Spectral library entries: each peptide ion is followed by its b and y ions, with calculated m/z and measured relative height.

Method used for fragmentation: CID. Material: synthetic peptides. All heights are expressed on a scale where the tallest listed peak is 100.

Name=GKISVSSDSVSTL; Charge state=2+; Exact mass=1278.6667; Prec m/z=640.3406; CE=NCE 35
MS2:
186.124,2 b2+
233.150,13 y2+
320.182,15 y3+
386.240,2 b4+
419.250,4 y4+
480.753,9 b10++
485.308,23 b5+
506.282,11 y5+
524.269,9 b11++
572.340,17 b6+
574.793,53 b12++
611.830,4 y12++
621.309,9 y6+
659.372,9 b7+
708.341,11 y7+
774.399,28 b8+
795.373,19 y8+
861.431,15 b9+
894.441,4 y9+
960.500,100 b10+
1047.532,47 b11+
1148.579,6 b12+

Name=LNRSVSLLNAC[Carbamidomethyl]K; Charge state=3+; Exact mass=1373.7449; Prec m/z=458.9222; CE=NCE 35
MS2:
147.113,1 y1+
228.134,2 b2+
246.615,5 y4++
285.672,6 b5++
303.157,20 y5++
307.143,5 y2+
329.188,7 b6++
359.699,13 y6++
378.181,17 y3+
384.235,3 b3+
385.730,30 b7++
403.215,19 y7++
442.272,33 b8++
452.750,8 y8++
471.267,2 b4+
492.223,100 y4+
499.293,5 b9++
534.812,3 b10++
570.336,19 b5+
574.316,5 y10++
605.308,60 y5+
614.827,3 b11++
631.338,8 y11++
657.368,20 b6+
718.392,8 y6+
770.452,27 b7+
805.424,11 y7+
883.536,3 b8+

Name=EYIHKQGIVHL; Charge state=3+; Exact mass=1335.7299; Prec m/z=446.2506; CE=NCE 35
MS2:
397.748,67 y7++
466.277,100 y8++
522.819,100 y9++
603.325,100 b10++

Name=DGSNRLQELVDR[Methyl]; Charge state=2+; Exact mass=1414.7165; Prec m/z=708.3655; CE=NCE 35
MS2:
516.314,4 y4+
530.232,1 b5+
622.341,2 y10++
645.357,2 y5+
650.852,100 y11++
773.415,2 y6+
886.499,4 y7+
900.417,4 b8+
1013.501,1 b9+
1112.569,5 b10+
1227.596,12 b11+

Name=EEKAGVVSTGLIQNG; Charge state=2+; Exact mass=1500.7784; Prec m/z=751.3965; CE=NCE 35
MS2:
318.141,24 y3+
357.195,2 b7++
387.187,4 b3+
431.225,16 y4+
458.225,8 b4+
479.746,16 b10++
515.246,6 b5+
536.288,4 b11++
544.309,14 y5+
592.830,10 b12++
601.330,24 y6+
614.314,27 b6+
622.354,16 y13++
656.859,18 b13++
686.875,16 y14++
702.378,98 y7+
713.383,63 b7+
789.410,100 y8+
800.415,12 b8+
888.479,71 y9+
901.463,14 b9+
958.484,8 b10+
987.547,8 y10+
1044.568,8 y11+
1071.568,27 b11+
1115.605,20 y12+
1184.652,53 b12+
1243.700,4 y13+
1312.711,14 b13+

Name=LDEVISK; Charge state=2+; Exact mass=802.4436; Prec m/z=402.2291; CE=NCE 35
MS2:
147.113,4 y1+
229.118,43 b2+
234.145,14 y2+
288.174,1 y5++
345.687,4 y6++
347.229,20 y3+
358.161,11 b3+
446.297,20 y4+
457.229,11 b4+
570.313,4 b5+
575.340,100 y5+
657.345,5 b6+
690.367,50 y6+